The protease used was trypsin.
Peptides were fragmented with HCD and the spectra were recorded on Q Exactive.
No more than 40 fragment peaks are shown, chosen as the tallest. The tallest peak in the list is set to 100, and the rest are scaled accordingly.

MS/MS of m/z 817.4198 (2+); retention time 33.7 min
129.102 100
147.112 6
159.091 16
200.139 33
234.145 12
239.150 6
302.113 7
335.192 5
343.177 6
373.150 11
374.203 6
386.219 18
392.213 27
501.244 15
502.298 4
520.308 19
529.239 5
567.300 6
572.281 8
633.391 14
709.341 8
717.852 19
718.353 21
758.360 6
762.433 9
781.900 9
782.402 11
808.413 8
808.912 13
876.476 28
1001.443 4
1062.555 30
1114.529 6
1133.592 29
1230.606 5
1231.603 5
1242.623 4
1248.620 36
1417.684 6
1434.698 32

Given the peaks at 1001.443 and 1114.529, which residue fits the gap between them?
The spacing comes out at 113.086. That corresponds to leucine or isoleucine (L/I), residue mass 113.084.

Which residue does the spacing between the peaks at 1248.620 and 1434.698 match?
The peaks are 186.078 apart, matching tryptophan (W) with residue mass 186.079.

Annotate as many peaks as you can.
y(1) +K (147.112), y(2) +S (234.145), y(3) +T (335.192), y(4) +G (392.213), y(5) +K (520.308), y(6) +L (633.391), y(7) +E (762.433), y(8) +N (876.476), y(9) +W (1062.555), y(10) +A (1133.592), y(10)++ (567.300), y(11) +D (1248.620), y(12) +W (1434.698), y(12)++ (717.852), y(13)++ +K (781.900), b(2) +AK (200.139), b(3) +W (386.219), b(4) +D (501.244), b(5) +A (572.281), b(6) +W (758.360), b(8) +NE (1001.443), b(9) +L (1114.529), b(10) +K (1242.623), y(1)-H2O (129.102), y(4)-H2O (374.203), y(5)-H2O (502.298), y(11)-H2O (1230.606), y(11)-NH3 (1231.603), y(12)-NH3++ (709.341), precursor-H2O++ (808.413), precursor-NH3++ (808.912), WD internal (302.113), WDA internal (373.150), Imm-W (159.091), y(12)++ M+1 (718.353), y(13)++ M+1 (782.402)

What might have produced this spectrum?
AKWDAWNELKGTSK (0.99)

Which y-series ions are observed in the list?
y1, y2, y3, y4, y5, y6, y7, y8, y9, y10, y11, y12 and y13.

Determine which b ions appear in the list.
b2, b3, b4, b5, b6, b8, b9 and b10.